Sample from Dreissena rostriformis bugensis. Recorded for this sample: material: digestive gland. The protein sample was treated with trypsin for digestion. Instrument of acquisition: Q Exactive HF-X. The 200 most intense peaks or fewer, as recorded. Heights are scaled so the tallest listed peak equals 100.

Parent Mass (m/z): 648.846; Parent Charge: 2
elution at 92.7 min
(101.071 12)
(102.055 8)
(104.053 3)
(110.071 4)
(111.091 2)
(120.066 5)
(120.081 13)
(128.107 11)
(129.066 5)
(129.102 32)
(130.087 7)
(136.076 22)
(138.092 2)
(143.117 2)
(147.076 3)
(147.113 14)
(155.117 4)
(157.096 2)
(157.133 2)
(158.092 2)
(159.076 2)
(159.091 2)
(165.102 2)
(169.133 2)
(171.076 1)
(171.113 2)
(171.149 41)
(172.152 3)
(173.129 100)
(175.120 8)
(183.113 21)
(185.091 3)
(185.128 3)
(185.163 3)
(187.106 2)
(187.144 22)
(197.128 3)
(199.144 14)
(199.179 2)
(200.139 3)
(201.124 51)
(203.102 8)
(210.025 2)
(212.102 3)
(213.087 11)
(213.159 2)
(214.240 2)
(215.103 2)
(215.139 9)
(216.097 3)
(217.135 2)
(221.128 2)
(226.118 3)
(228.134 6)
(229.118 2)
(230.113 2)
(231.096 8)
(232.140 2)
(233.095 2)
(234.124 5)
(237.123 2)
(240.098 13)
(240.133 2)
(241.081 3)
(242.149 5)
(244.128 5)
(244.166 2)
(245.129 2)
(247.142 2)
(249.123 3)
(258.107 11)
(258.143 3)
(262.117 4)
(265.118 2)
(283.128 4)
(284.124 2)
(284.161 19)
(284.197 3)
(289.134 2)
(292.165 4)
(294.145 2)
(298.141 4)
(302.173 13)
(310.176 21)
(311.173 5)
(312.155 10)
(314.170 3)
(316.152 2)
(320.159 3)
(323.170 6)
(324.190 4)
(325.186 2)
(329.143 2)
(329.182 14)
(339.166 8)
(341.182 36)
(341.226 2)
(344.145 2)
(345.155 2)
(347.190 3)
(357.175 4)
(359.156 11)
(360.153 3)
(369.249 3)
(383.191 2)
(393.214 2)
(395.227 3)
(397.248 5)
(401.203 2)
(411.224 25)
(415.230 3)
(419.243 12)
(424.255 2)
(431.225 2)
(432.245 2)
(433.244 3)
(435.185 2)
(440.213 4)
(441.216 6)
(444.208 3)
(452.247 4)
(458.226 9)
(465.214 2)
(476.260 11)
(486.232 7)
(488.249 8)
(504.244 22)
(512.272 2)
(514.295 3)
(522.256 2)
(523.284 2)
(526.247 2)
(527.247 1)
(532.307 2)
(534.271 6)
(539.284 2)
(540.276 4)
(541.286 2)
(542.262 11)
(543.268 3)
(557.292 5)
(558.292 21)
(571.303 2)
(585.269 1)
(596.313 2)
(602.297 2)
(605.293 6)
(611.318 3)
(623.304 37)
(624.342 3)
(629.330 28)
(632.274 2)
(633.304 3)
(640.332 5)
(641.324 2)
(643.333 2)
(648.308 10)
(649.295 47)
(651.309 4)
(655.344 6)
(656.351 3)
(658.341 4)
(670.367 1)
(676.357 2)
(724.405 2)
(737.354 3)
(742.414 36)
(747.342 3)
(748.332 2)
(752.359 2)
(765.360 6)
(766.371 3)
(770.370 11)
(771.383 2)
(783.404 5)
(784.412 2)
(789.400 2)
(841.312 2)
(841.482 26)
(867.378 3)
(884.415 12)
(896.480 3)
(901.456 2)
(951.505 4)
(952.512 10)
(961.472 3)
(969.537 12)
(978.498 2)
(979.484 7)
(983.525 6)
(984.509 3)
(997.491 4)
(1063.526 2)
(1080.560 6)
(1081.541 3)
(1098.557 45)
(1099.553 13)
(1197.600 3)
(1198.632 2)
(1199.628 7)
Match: VVDSLQLTMYK
Chance of being right: 0.99
Modifications: none
Chemical formula: C58H97N13O18S
Theoretical neutral mass: 1295.6795 Da
Cleavages seen: 10 of 10
Neutral mass: 1295.677 Da
Order not fixed by the main ion series: none
Fragment assignments: imm. Q = 101.071, imm. M = 104.053, y1-H2O = 129.102, y1-NH3 = 130.087, imm. Y = 136.076, y1 = 147.113, a2 = 171.149, a2 isotope = 172.152, b2 = 199.144, y2-H2O = 292.165, y2 = 310.176, b3 = 314.170, b4-H2O = 383.191, b4 = 401.203, y3 = 441.216, b5 = 514.295, y4 = 542.262, y4 isotope = 543.268, b6-H2O = 624.342, prec-NH3²⁺ = 640.332, y5 = 655.344, y5 isotope = 656.351, y6 = 783.404, y6 isotope = 784.412, y7 = 896.480, y8 = 983.525, y9-NH3 = 1081.541, y9 = 1098.557, y9 isotope = 1099.553, y10 = 1197.600
Further peaks fit a co-eluting peptide: TVTINFPDKYT [z=2] - y1 = 120.066, b2 = 201.124, y2 = 283.128, b3 = 302.173, y3 = 411.224, y4 = 526.247, y5 = 623.304, y6 = 770.370, y7 = 884.415